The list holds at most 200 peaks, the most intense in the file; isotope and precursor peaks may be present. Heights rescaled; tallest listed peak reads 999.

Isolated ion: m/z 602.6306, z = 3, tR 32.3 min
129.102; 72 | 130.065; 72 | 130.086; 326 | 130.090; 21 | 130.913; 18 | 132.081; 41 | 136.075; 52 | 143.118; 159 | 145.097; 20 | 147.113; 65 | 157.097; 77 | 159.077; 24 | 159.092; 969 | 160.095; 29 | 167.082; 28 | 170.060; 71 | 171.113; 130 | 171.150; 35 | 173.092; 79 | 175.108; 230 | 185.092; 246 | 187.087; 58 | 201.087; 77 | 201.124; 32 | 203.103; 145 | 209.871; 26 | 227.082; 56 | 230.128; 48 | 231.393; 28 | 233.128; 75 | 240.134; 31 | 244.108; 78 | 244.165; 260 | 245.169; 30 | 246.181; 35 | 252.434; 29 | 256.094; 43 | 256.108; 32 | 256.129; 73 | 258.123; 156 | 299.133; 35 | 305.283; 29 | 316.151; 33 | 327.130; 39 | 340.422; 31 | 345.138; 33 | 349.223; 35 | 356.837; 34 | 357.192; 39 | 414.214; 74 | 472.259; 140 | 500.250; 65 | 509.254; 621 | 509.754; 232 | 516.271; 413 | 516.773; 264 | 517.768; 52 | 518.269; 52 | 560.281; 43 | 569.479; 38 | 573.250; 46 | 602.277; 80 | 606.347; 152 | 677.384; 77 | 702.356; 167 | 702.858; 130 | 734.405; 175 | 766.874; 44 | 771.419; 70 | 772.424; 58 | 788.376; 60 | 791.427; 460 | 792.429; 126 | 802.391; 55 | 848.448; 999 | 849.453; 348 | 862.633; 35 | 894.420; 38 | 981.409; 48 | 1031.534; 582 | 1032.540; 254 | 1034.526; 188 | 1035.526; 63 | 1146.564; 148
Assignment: TTAEGSIDPYGNKPMPK - very strong, 99%
PTMs: none
Molecular formula: C78H124N20O27S
Calculated mass: 1804.8665 Da
Error: +1.9 ppm
Intensity explained: 36%
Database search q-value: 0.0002
Precursor neutral mass: 1804.870 Da
Order taken from the database: G5-I7, P9-Y10, G11-K13, P14-M15
Ions assigned: y1 at 147.113, y2 at 244.165, y4 at 472.259, y7 at 771.419, y9 at 1031.534, y9++ at 516.271, y10 at 1146.564, y13++ at 702.356, y14++ at 766.874, y15++ at 802.391, b2 at 203.103, y1-H2O at 129.102, y1-NH3 at 130.086, b2-H2O at 185.092, b3-H2O at 256.129, a2 at 175.108, int(SID) at 316.151, int(AEGS) at 345.138, int(PYGNK) at 560.281, imm Y at 136.075, y2 isotope at 245.169, y9++ isotope at 516.773, y13++ isotope at 702.858, y7 isotope at 772.424, y9 isotope at 1032.540

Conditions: The biological source of the sample is Candidatus Thiodictyon syntrophicum str. Cad16. enzyme=trypsin. The instrument in this experiment was Q Exactive; ions were fragmented by HCD.